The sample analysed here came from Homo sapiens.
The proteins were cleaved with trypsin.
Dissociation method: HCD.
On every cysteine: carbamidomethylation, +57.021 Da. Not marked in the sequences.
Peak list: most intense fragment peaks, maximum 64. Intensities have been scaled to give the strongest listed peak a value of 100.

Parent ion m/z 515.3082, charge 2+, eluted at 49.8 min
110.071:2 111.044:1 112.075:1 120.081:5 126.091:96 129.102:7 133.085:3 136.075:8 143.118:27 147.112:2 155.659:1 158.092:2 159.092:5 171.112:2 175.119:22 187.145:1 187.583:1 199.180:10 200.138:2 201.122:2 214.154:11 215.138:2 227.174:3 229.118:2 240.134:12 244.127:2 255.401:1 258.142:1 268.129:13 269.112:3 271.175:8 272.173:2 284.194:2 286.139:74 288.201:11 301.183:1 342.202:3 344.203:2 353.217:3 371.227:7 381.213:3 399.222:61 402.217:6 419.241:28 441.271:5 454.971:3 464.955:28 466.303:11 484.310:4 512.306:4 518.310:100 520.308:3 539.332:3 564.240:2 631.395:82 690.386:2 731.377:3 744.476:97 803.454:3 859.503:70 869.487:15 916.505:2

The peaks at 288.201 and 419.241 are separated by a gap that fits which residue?
With a residue mass of 131.040, methionine (M) matches the gap of 131.040.

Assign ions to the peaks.
m/z 175.119: y1
m/z 288.201: y2
m/z 419.241: y3
m/z 518.310: y4
m/z 631.395: y5
m/z 744.476: y6
m/z 859.503: y7
m/z 171.112: b1
m/z 286.139: b2
m/z 399.222: b3
m/z 512.306: b4
m/z 158.092: y1-NH3
m/z 271.175: y2-NH3
m/z 402.217: y3-NH3
m/z 268.129: b2-H2O
m/z 269.112: b2-NH3
m/z 381.213: b3-H2O
m/z 143.118: a1
m/z 258.142: a2
m/z 371.227: a3
m/z 484.310: a4
m/z 199.180: LI-CO internal
m/z 201.122: DL-CO internal
m/z 227.174: LI internal
m/z 229.118: DL internal
m/z 342.202: DLI internal
m/z 441.271: DLIV internal

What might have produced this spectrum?
(+42.01)-KDLIVMLR, probability 99%

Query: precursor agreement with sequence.
With a calculated m/z of 515.3099, the error comes to -3.3 ppm.

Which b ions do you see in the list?
b1, b2, b3 and b4.

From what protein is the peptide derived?
POTE ankyrin domain family member B2 (POTEB2, H3BUK9), residues 118 to 125; number of other genes with the same peptide: 8.

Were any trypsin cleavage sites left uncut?
The enzyme failed to cut after K1, giving a count of 1.